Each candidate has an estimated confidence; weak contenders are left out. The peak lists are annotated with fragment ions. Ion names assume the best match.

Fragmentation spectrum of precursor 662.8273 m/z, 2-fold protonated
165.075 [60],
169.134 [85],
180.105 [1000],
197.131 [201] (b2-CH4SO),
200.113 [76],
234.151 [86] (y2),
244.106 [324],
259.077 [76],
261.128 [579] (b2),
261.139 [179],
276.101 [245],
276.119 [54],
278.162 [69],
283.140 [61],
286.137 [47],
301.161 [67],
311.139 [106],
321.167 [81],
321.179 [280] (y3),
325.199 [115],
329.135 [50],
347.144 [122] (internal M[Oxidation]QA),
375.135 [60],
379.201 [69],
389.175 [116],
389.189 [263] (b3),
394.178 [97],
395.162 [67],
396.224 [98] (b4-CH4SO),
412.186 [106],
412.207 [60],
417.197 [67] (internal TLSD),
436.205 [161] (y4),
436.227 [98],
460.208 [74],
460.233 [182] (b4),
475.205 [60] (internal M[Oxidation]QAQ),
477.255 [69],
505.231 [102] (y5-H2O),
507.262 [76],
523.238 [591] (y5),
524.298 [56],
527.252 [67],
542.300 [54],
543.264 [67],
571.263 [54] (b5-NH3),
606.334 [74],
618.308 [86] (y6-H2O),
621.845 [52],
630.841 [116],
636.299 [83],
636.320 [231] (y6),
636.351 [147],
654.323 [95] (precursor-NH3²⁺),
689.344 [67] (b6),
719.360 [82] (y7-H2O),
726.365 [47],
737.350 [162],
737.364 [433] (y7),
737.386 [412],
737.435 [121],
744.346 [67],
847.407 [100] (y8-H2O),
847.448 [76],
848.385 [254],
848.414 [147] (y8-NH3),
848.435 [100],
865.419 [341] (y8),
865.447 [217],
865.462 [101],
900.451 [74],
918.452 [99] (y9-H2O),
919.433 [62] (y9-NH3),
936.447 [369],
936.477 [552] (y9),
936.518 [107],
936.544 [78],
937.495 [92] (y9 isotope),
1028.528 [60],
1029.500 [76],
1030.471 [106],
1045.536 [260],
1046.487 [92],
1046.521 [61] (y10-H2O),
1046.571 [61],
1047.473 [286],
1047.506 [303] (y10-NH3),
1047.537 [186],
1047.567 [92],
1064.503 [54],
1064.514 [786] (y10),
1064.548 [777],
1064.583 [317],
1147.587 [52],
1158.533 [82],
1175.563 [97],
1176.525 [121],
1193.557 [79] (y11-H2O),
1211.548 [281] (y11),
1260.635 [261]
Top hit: IM[Oxidation]QAQTLSDSSK
Estimated confidence: 0.99
Error: +4.5 ppm | Intensity explained: 42% | Backbone bonds with an ion: 10 of 11 | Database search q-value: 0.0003 | Residues whose order the peaks leave open: S11-K12

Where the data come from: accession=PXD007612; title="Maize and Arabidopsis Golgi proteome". The study's record names Arabidopsis thaliana and Zea mays. The protease here was trypsin. The instrument used was TripleTOF 5600.